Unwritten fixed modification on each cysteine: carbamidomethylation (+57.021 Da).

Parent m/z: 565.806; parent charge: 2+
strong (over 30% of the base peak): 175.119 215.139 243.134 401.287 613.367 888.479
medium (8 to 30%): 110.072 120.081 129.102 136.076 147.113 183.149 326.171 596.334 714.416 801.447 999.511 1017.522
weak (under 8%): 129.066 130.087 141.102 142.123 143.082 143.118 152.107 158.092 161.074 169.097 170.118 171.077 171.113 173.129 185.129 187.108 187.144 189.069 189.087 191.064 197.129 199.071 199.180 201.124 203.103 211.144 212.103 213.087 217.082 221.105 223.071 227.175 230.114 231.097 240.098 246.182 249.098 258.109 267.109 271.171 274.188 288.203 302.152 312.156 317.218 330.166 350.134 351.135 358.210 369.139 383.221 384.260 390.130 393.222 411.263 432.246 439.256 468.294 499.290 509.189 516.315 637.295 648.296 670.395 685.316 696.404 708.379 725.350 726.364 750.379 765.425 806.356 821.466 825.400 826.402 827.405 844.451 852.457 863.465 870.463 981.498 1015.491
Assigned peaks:
158.092  y1-NH3
171.077  ST-H2O internal
175.119  y1
189.087  ST internal
199.071  ES-H2O internal
199.180  LL-CO internal
213.087  PD internal
215.139  a2
217.082  ES internal
227.175  LL internal
243.134  b2
288.203  y2
312.156  b3-H2O
326.171  PDL internal
330.166  b3
384.260  y3-NH3
401.287  y3
439.256  PDLL internal
499.290  y4-NH3
516.315  y4
596.334  y5-NH3
613.367  y5
696.404  y6-H2O
714.416  y6
801.447  y7
825.400  b8-H2O
870.463  y8-H2O
888.479  y8
999.511  y9-H2O
1017.522  y9
Call: LESSTPDLLR [99%]
Modified residues: none; Calculated monoisotopic mass: 1129.5979 Da; Intensity explained: 64%; Precursor neutral mass: 1129.597 Da

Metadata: The study covers Spodoptera frugiperda and Trichoplusia ni. Experimental condition: strain: Sf21; material: cells; extract: tryptic peptides, high pH reversed-phase prefractionated; method: MaxQuant Andromeda peak list, HCD FTMS. Digest: trypsin. These are deconvoluted peaks, so an ion of higher charge, the precursor included, can appear at its 1+ m/z.